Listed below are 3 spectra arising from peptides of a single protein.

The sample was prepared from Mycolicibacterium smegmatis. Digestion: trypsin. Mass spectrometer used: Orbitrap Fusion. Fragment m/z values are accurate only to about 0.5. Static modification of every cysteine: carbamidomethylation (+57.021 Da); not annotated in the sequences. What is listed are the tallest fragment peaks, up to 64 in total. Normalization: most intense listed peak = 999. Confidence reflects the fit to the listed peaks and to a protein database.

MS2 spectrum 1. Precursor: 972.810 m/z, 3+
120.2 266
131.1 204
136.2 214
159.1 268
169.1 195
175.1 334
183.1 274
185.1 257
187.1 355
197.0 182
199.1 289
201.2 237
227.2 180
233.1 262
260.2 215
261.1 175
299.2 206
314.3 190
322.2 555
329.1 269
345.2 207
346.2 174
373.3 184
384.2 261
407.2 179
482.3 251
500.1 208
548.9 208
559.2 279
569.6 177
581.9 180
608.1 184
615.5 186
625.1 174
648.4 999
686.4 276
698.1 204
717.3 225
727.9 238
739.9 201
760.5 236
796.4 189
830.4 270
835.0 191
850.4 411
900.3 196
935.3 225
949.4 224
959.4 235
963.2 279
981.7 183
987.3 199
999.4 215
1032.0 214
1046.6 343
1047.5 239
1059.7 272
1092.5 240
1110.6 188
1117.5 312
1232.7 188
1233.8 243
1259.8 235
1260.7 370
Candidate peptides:
* FLILHNDGAENFTLVDAPVSDPNDFR (0.99)
Ion assignments:
- y1 +R, 175.1
- y2 +F, 322.2
- y5 +PND, 648.4
- y7 +SD, 850.4
- y8 +V, 949.4
- y9 +P, 1046.6
- y10 +A, 1117.5
- y11 +D, 1232.7
- b10, 1110.6
- b12^2 +NF, 686.4
- b10-18, 1092.5
- b13-18^2, 727.9
- a2, 233.1
- y9 13C, 1047.5

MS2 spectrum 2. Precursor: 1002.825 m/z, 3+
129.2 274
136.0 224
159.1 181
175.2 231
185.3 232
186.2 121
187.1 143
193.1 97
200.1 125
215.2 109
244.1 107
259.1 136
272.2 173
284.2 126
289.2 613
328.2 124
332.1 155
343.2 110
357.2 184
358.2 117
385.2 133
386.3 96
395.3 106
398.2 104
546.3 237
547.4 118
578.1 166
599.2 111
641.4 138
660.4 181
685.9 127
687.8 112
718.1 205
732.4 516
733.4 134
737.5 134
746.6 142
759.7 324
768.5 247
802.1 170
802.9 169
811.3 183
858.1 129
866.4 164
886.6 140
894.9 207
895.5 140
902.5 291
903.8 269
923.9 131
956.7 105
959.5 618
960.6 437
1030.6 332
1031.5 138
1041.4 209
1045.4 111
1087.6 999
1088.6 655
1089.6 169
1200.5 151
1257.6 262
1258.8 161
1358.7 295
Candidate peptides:
* FKDLHTGELYDDTITGIGAGGIWAADNR (0.99)
Ion assignments:
- y1 +R, 175.2
- y2 +N, 289.2
- y5 +AAD, 546.3
- y6 +W, 732.4
- y8 +GI, 902.5
- y9 +G, 959.5
- y10 +A, 1030.6
- y11 +G, 1087.6
- y12 +I, 1200.5
- y13 +G, 1257.6
- y14 +T, 1358.7
- b5, 641.4
- b9, 1041.4
- b11^2 +YD, 660.4
- b12^2 +D, 718.1
- b13^2 +T, 768.5
- b16^2 +ITG, 903.8
- y2-17, 272.2
- b2-17, 259.1
- b15-18^2, 866.4
- immonium Y, 136.0
- immonium W, 159.1
- y6 13C, 733.4
- y10 13C, 1031.5
- y11 13C, 1088.6
- y13 13C, 1258.8

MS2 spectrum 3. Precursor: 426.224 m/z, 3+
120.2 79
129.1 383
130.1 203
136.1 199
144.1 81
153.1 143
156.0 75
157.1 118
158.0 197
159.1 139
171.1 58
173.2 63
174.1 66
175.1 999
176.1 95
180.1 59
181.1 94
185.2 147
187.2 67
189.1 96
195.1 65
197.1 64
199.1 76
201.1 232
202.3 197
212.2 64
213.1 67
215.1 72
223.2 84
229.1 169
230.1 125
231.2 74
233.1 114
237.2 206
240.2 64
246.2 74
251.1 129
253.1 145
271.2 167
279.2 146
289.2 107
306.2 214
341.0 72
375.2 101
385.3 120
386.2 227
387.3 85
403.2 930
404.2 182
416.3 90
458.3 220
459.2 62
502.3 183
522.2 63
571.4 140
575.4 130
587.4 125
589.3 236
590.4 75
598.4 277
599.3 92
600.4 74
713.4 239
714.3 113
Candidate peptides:
* TKETDLSVPMR (0.99)
Ion assignments:
- y1 +R, 175.1
- y2 +M, 306.2
- y3 +P, 403.2
- y4 +V, 502.3
- y5 +S, 589.3
- b3^2 +TKE, 180.1
- b5 +TD, 575.4
- y2-17, 289.2
- y3-18, 385.3
- y3-17, 386.2
- b2-18, 212.2
- b2-17, 213.1
- y3-17 13C, 387.3
- y3 13C, 404.2
- y5 13C, 590.4

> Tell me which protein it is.
Protease 2 (MSMEG_5839, A0R4H9).

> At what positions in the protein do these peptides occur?
TKETDLSVPMR (74-84), FKDLHTGELYDDTITGIGAGGIWAADNR (174-201), FLILHNDGAENFTLVDAPVSDPNDFR (301-326).

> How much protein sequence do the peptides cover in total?
The protein has 718 residues and they cover 65 of them (9%).